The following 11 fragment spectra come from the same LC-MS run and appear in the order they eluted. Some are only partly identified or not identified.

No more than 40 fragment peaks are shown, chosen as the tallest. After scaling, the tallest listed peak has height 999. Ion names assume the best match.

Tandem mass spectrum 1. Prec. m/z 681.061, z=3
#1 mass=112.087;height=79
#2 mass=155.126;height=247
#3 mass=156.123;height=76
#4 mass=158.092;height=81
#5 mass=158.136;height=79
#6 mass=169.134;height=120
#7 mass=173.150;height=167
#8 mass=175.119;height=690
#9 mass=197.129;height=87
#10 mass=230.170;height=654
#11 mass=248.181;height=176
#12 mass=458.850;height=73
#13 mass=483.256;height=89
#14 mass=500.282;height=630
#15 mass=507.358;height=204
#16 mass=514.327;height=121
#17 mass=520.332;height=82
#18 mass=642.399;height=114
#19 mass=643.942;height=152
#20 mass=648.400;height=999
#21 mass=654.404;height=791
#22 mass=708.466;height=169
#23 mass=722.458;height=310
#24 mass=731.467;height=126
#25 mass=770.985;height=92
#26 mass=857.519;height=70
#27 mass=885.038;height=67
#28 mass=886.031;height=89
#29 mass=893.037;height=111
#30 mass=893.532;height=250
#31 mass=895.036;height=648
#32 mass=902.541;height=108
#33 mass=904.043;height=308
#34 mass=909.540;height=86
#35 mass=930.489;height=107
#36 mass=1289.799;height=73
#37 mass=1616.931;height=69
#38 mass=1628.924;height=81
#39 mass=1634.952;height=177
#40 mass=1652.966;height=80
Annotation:
m/z 175.12: y1 +R
m/z 500.28: y4 +PVE
m/z 930.49: y8
m/z 158.09: y1-NH3
m/z 483.26: y4-NH3
m/z 507.36: b3-H3PO4^2+
m/z 722.46: b7-H3PO4^2+
m/z 770.99: b8-H3PO4^2+
m/z 885.04: b10-H3PO4^2+
m/z 648.40: precursor-H3PO4^3+
m/z 112.09: imm(R-NH3)
m/z 230.17: cleaved tag
Putative peptide: [+229.1629]-K[+229.1629]K[+229.1629]S[+79.9663]TSLEPVER 90%

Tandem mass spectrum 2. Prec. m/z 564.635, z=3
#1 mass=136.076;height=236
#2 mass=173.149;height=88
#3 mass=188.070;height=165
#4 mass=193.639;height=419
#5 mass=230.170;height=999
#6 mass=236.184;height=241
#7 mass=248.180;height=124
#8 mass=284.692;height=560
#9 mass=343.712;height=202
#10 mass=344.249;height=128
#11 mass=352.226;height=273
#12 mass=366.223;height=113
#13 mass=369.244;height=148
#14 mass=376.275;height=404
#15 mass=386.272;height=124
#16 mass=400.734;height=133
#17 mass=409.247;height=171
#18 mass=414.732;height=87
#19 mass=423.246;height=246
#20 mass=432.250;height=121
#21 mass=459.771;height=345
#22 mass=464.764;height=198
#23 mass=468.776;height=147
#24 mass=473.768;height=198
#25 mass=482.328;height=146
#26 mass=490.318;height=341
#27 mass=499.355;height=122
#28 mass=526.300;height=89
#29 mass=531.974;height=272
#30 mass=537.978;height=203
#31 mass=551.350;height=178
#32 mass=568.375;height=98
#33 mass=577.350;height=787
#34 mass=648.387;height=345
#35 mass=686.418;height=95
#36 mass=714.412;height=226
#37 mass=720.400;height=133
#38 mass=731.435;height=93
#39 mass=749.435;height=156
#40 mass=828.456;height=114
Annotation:
m/z 376.28: y1 +K[+229.1629]
m/z 490.32: y2 +N
m/z 577.35: y3 +S
m/z 648.39: y4 +A
m/z 749.44: y5 +T
m/z 386.27: b1 +[+229.1629]-R
m/z 193.64: b1^2+
m/z 499.36: b2 +L
m/z 482.33: b2-NH3
m/z 568.38: b3-H3PO4
m/z 284.69: b3-H3PO4^2+
m/z 731.44: b4-H3PO4
m/z 366.22: b4-H3PO4^2+
m/z 423.25: b5-H3PO4^2+
m/z 473.77: b6-H3PO4^2+
m/z 531.97: precursor-H3PO4^3+
m/z 136.08: imm(Y)
m/z 230.17: cleaved tag
Putative peptide: [+229.1629]-RLS[+79.9663]YNTASNK[+229.1629] 99%

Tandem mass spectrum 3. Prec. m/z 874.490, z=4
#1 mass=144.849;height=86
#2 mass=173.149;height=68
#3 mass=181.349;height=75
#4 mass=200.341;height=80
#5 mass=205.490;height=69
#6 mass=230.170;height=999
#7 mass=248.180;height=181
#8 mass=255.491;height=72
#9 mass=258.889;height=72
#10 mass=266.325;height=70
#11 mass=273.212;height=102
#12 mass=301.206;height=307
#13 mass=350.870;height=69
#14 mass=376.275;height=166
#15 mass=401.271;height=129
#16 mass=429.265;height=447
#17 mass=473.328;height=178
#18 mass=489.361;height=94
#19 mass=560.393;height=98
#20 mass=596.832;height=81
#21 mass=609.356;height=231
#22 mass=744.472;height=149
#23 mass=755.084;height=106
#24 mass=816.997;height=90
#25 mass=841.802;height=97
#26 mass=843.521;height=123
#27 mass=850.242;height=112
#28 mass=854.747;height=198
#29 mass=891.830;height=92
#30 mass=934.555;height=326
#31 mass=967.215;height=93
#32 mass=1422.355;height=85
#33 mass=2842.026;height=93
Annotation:
m/z 376.28: y1 +K[+229.1629]
m/z 489.36: y2 +L
m/z 560.39: y3 +A
m/z 934.56: y6 +PNY
m/z 744.47: y9^2+ +PVK[+229.1629]
m/z 843.52: y11^2+ +PT
m/z 301.21: b1 +[+229.1629]-A
m/z 429.27: b2 +Q
m/z 609.36: b4-H3PO4
m/z 273.21: a1
m/z 401.27: a2
m/z 230.17: cleaved tag
Putative peptide: [+229.1629]-AQPT[+79.9663]PSSSATQSK[+229.1629]PTPVK[+229.1629]PNYALK[+229.1629] 65% or [+229.1629]-AQPTPSS[+79.9663]SATQSK[+229.1629]PTPVK[+229.1629]PNYALK[+229.1629] 5% or [+229.1629]-AQPTPS[+79.9663]SSATQSK[+229.1629]PTPVK[+229.1629]PNYALK[+229.1629] 5% or [+229.1629]-AQPTPSSS[+79.9663]ATQSK[+229.1629]PTPVK[+229.1629]PNYALK[+229.1629] 5%

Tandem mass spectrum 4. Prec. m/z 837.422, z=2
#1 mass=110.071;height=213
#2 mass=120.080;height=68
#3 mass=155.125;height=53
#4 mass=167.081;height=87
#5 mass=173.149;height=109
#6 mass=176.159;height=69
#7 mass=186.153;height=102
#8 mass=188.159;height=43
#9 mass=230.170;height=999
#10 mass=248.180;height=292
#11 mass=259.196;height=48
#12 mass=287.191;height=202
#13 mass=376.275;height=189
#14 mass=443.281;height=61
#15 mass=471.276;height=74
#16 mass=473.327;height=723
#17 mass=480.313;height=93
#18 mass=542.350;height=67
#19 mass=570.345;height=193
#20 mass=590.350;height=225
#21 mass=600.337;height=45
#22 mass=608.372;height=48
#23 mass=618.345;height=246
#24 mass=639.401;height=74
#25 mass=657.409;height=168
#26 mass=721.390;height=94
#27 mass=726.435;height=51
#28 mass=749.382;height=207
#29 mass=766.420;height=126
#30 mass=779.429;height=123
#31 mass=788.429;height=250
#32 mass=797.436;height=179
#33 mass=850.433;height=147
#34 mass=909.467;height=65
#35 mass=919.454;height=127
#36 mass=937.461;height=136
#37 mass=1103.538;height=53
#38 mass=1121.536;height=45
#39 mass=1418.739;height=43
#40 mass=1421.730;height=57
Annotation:
m/z 376.28: y1 +K[+229.1629]
m/z 473.33: y2 +P
m/z 287.19: b1 +[+229.1629]-G
m/z 471.28: b3 +PS
m/z 618.35: b4 +F
m/z 749.38: b5 +M
m/z 850.43: b6 +T
m/z 937.46: b7 +S
m/z 542.35: y3-H3PO4
m/z 639.40: y4-H3PO4
m/z 726.44: y5-H3PO4
m/z 600.34: b4-H2O
m/z 919.45: b7-H2O
m/z 1103.54: b9-H3PO4
m/z 259.20: a1
m/z 443.28: a3
m/z 590.35: a4
m/z 721.39: a5
m/z 909.47: a7
m/z 788.43: precursor-H3PO4^2+
m/z 120.08: imm(F)
m/z 230.17: cleaved tag
Putative peptide: [+229.1629]-GPSFMTSPS[+79.9663]PK[+229.1629] 80% or [+229.1629]-GPSFMTS[+79.9663]PSPK[+229.1629] 15%

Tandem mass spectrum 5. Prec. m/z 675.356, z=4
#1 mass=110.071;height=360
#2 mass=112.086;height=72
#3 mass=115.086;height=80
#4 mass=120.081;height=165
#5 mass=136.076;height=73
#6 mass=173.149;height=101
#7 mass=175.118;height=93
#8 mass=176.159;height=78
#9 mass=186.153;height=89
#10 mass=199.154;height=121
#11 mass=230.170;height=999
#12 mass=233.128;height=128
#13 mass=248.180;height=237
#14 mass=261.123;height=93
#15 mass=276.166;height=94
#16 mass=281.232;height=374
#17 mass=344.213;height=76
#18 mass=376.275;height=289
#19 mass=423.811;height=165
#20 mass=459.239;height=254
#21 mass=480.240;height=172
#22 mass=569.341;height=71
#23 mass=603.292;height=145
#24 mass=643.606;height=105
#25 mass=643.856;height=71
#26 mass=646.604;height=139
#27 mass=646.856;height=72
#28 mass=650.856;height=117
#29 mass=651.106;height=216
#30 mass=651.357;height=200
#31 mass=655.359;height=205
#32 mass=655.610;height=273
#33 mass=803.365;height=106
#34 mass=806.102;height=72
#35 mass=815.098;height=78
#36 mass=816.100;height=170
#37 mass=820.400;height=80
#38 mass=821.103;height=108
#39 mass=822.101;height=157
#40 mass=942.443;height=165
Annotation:
m/z 376.28: y1 +K[+229.1629]
m/z 423.81: y3^2+ +LK[+229.1629]
m/z 344.21: b1 +[+229.1629]-N
m/z 459.24: b2 +D
m/z 603.29: b4 +GS
m/z 803.37: b6 +AE
m/z 480.24: b7^2+ +R
m/z 942.44: b7-NH3
m/z 650.86: precursor-H3PO4^4+
m/z 112.09: imm(R-NH3)
m/z 120.08: imm(F)
m/z 136.08: imm(Y)
m/z 230.17: cleaved tag
m/z 651.11: precursor-H3PO4^4+ isotope
m/z 651.36: precursor-H3PO4^4+ 2nd isotope
Putative peptide: [+229.1629]-NDGSAERPYFMS[+79.9663]STLK[+229.1629]K[+229.1629] 30% or [+229.1629]-NDGSAERPYFMSST[+79.9663]LK[+229.1629]K[+229.1629] 25% or [+229.1629]-NDGSAERPYFMSS[+79.9663]TLK[+229.1629]K[+229.1629] 20% or [+229.1629]-NDGSAERPY[+79.9663]FMSSTLK[+229.1629]K[+229.1629] 10%

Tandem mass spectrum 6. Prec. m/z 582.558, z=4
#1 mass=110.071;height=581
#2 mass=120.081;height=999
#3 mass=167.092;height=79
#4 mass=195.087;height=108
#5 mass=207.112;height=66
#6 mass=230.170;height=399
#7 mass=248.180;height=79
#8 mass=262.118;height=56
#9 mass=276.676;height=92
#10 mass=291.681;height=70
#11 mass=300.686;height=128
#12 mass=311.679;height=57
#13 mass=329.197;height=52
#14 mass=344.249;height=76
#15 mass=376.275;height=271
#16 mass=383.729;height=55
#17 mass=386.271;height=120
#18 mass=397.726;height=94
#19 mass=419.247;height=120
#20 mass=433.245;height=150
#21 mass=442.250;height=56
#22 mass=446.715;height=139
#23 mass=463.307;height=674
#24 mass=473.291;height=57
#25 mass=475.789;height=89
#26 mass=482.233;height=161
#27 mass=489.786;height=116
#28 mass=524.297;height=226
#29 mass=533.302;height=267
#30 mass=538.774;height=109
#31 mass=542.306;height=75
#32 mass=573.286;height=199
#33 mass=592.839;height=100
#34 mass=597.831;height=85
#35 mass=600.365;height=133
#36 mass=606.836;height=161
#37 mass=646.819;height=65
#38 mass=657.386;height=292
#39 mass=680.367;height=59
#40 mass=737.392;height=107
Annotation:
m/z 376.28: y1 +K[+229.1629]
m/z 463.31: y2 +S
m/z 600.37: y3 +H
m/z 300.69: y3^2+
m/z 657.39: y4 +G
m/z 329.20: y4^2+
m/z 386.27: b1 +[+229.1629]-R
m/z 446.72: b5^2+
m/z 482.23: b6^2+ +A
m/z 538.77: b7^2+ +I
m/z 291.68: y3-H2O^2+
m/z 276.68: b3-H3PO4^2+
m/z 397.73: b5-H3PO4^2+
m/z 433.25: b6-H3PO4^2+
m/z 489.79: b7-H3PO4^2+
m/z 533.30: b8-H3PO4^2+
m/z 573.29: b8-H2O^2+
m/z 606.84: b9-H3PO4^2+
m/z 646.82: b9-H2O^2+
m/z 680.37: b10-H3PO4^2+
m/z 737.39: b11-H3PO4^2+
m/z 167.09: int(GH-CO)
m/z 195.09: int(GH)
m/z 262.12: int(FN)
m/z 110.07: imm(H)
m/z 120.08: imm(F)
m/z 230.17: cleaved tag
Putative peptide: [+229.1629]-RPS[+79.9663]QNAISFFNVGHSK[+229.1629] 99%

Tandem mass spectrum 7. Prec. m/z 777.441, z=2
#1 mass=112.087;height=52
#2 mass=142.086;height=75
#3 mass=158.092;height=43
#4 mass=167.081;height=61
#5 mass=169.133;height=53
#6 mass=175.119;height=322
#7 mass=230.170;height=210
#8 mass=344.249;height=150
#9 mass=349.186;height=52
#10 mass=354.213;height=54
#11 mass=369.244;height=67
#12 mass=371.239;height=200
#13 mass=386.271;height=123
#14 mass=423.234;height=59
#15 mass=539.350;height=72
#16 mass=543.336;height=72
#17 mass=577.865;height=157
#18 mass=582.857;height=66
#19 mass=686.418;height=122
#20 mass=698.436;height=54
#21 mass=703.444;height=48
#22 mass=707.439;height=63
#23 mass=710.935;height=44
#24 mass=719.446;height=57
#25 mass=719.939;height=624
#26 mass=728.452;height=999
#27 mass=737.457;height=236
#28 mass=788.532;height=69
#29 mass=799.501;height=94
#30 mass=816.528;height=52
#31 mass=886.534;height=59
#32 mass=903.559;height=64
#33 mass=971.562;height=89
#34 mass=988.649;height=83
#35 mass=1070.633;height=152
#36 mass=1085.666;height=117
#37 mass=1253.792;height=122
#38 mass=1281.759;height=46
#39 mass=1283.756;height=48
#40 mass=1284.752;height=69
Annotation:
m/z 175.12: y1 +R
m/z 371.24: y3 +PV
m/z 386.27: b1 +[+229.1629]-R
m/z 703.44: b4 +VAF
m/z 816.53: b5 +I
m/z 903.56: b6 +S
m/z 158.09: y1-NH3
m/z 354.21: y3-NH3
m/z 971.56: y9-H3PO4
m/z 1070.63: y10-H3PO4
m/z 539.35: b3-NH3
m/z 686.42: b4-NH3
m/z 799.50: b5-NH3
m/z 886.53: b6-NH3
m/z 1085.67: b8-H3PO4
m/z 543.34: b8-H3PO4^2+
m/z 788.53: a5
m/z 728.45: precursor-H3PO4^2+
m/z 112.09: imm(R-NH3)
m/z 230.17: cleaved tag
Putative peptide: [+229.1629]-RVAFISLS[+79.9663]PVR 99%

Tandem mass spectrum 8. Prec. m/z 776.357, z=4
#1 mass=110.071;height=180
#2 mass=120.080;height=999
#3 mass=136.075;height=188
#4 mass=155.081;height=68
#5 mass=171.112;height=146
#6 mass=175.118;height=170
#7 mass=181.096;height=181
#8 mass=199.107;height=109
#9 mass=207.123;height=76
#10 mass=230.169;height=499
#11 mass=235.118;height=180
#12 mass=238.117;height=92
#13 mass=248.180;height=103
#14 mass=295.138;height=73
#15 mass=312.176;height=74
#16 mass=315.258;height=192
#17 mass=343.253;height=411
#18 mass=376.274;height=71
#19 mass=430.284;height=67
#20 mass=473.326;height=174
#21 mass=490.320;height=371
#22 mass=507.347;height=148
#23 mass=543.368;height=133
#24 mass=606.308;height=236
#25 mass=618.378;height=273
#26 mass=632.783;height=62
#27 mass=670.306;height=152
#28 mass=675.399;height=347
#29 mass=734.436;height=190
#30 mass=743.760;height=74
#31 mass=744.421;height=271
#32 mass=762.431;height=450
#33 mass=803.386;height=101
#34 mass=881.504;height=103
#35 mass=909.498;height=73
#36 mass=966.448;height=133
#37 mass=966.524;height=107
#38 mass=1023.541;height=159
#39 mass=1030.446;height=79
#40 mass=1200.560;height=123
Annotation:
m/z 175.12: y1 +R
m/z 312.18: y2 +H
m/z 670.31: y5 +PNM[+15.9949]
m/z 343.25: b1 +[+229.1629]-I
m/z 490.32: b2 +F
m/z 618.38: b3 +Q
m/z 675.40: b4 +G
m/z 762.43: b5 +S
m/z 909.50: b6 +F
m/z 966.52: b7 +G
m/z 1023.54: b8 +G
m/z 606.31: y5-CH4SO
m/z 1030.45: y8-H3PO4
m/z 632.78: y10-H3PO4^2+
m/z 744.42: b5-H2O
m/z 315.26: a1
m/z 734.44: a5
m/z 881.50: a6
m/z 155.08: int(GP)
m/z 171.11: int(PT-CO)
m/z 181.10: int(PT-H2O)
m/z 199.11: int(PT)
m/z 207.12: int(PH-CO)
m/z 235.12: int(PH)
m/z 110.07: imm(H)
m/z 120.08: imm(F)
m/z 136.08: imm(Y)
m/z 230.17: cleaved tag
Putative peptide: [+229.1629]-IFQGSFGGPTLYENPHYQS[+79.9663]PNM[+15.9949]HR 99%

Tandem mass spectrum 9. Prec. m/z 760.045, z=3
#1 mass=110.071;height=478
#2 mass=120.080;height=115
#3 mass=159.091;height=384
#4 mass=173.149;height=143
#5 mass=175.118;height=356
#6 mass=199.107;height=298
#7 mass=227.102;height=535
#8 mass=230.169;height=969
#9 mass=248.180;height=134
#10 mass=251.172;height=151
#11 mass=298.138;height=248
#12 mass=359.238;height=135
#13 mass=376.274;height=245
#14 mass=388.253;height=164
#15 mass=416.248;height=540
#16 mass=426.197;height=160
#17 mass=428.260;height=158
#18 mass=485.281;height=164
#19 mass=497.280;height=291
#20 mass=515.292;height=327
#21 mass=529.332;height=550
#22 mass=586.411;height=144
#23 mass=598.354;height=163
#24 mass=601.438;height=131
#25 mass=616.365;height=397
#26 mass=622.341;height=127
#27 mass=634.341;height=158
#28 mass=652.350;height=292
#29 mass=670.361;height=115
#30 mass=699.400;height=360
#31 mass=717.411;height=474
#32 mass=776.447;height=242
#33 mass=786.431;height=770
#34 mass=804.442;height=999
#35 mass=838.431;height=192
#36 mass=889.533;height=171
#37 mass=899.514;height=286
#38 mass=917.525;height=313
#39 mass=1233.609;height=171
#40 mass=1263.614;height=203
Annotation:
m/z 175.12: y1 +R
m/z 359.24: y3 +LA
m/z 416.25: b1 +[+229.1629]-W
m/z 529.33: b2 +L
m/z 616.37: b3 +S
m/z 717.41: b4 +T
m/z 804.44: b5 +S
m/z 917.53: b6 +I
m/z 428.26: y4-H3PO4
m/z 515.29: y5-H3PO4
m/z 652.35: y6-H3PO4
m/z 838.43: y7-H3PO4
m/z 1263.61: y11-H3PO4
m/z 598.35: b3-H2O
m/z 699.40: b4-H2O
m/z 786.43: b5-H2O
m/z 899.51: b6-H2O
m/z 388.25: a1
m/z 776.45: a5
m/z 889.53: a6
m/z 199.11: int(PE-CO)
m/z 227.10: int(PE)
m/z 298.14: int(PEA)
m/z 426.20: int(PEAQ)
m/z 110.07: imm(H)
m/z 159.09: imm(W)
m/z 230.17: cleaved tag
Putative peptide: [+229.1629]-WLSTSIPEAQWHSS[+79.9663]LAR 95% or [+229.1629]-WLSTSIPEAQWHS[+79.9663]SLAR 5%

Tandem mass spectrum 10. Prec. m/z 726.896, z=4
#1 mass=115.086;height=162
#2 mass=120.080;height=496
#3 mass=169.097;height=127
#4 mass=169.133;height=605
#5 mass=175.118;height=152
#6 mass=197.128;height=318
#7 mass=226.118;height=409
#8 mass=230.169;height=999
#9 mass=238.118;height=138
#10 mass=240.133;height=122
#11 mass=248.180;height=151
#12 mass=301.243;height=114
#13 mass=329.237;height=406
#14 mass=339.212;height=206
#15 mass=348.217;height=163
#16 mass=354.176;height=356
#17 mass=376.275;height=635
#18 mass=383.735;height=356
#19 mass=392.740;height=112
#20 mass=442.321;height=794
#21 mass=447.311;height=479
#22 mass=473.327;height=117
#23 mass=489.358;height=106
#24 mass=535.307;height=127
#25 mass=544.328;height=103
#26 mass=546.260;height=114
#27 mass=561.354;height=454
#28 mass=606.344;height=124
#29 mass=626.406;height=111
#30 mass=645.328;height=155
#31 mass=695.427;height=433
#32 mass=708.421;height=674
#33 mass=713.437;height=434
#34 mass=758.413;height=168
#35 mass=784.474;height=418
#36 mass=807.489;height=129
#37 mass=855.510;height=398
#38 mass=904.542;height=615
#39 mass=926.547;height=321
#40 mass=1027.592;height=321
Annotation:
m/z 376.28: y1 +K[+229.1629]
m/z 447.31: y2 +A
m/z 561.35: y3 +N
m/z 708.42: y4 +F
m/z 807.49: y5 +V
m/z 904.54: y6 +P
m/z 329.24: b1 +[+229.1629]-V
m/z 442.32: b2 +L
m/z 626.41: b4 +PS
m/z 713.44: b5 +S
m/z 784.47: b6 +A
m/z 855.51: b7 +A
m/z 926.55: b8 +A
m/z 1027.59: b9 +T
m/z 544.33: y3-NH3
m/z 695.43: b5-H2O
m/z 301.24: a1
m/z 169.10: int(PA)
m/z 169.13: int(PV-CO)
m/z 197.13: int(PV)
m/z 226.12: int(PQ)
m/z 240.13: int(PAA)
m/z 354.18: int(PQQ)
m/z 120.08: imm(F)
m/z 230.17: cleaved tag
Putative peptide: [+229.1629]-VLPSSAAATPQQTS[+79.9663]PAALPVFNAK[+229.1629] 75% or [+229.1629]-VLPSSAAATPQQT[+79.9663]SPAALPVFNAK[+229.1629] 15% or [+229.1629]-VLPSSAAAT[+79.9663]PQQTSPAALPVFNAK[+229.1629] 5%

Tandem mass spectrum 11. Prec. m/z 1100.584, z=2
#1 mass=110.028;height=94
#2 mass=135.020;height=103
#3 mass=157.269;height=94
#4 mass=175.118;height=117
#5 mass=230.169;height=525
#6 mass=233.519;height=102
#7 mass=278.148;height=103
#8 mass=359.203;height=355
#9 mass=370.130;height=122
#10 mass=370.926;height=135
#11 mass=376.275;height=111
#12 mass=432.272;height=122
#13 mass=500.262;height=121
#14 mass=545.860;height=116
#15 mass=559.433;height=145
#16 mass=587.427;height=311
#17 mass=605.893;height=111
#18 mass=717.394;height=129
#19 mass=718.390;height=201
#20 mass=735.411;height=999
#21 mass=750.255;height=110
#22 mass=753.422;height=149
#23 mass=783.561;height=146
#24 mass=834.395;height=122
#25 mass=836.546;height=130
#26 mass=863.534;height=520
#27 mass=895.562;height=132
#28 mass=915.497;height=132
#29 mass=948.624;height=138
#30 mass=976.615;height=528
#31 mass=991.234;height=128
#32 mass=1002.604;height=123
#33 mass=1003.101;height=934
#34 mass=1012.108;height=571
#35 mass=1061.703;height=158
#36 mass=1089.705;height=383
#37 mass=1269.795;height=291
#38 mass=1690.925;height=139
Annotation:
m/z 175.12: y1 +R
m/z 359.20: y3 +PS
m/z 587.43: b1 +[+229.1629]-K[+229.1629]
m/z 863.53: b3 +FE
m/z 976.62: b4 +L
m/z 1089.71: b5 +L
m/z 735.41: y7-H3PO4
m/z 1269.80: b7-H3PO4
m/z 559.43: a1
m/z 948.62: a4
m/z 1061.70: a5
m/z 230.17: cleaved tag
Putative peptide: [+229.1629]-K[+229.1629]FELLPT[+79.9663]PPLS[+79.9663]PSR 99%

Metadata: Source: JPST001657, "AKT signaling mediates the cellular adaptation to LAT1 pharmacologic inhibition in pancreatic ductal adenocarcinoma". Sample from Homo sapiens. The study asks how pancreatic cancer cells adapt to pharmacologic inhibition of the amino acid transporter LAT1. MIA PaCa-2 cells were treated with the LAT1 inhibitor JPH203, and a second experiment combined it with the AKT inhibitor MK-2206. Each experiment is one TMT-multiplexed set: the phosphoproteomics set was enriched by IMAC and run as several fractions, and the combination set was run as two runs. The protease here was trypsin. Spectra from Q Exactive.